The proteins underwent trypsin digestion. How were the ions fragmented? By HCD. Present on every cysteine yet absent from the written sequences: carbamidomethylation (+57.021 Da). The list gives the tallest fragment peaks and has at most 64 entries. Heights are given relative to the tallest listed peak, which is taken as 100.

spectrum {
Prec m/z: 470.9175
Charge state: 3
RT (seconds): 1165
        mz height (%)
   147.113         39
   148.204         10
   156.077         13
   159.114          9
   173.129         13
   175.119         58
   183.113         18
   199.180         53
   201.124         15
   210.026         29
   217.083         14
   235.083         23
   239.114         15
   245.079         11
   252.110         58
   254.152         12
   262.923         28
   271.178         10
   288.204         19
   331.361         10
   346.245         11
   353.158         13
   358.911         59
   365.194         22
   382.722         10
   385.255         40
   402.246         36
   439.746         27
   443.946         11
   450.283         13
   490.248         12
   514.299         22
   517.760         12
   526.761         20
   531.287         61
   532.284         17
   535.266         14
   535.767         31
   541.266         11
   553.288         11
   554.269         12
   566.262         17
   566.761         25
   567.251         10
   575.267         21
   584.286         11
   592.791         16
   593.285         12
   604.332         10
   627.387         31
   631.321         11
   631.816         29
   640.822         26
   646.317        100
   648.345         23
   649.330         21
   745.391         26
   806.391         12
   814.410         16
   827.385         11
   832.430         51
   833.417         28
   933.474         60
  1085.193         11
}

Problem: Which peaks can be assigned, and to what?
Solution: y1 175.12, y2 288.20, y3 402.25, y4 531.29, y5 646.32, y6 745.39, y7 832.43, y8 933.47, y9++ 535.77, y10++ 592.79, y11++ 649.33, y2-NH3 271.18, y7-H2O 814.41, y9-H2O++ 526.76, y11-NH3++ 640.82, b6-H2O 648.35, a2 199.18, internal-DE-CO 217.08, internal-HT 239.11, internal-DE 245.08, internal-NH 252.11, internal-NHT 353.16, internal-LNH 365.19

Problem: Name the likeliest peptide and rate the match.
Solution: ILNHTSVDENIR (prob. 99%)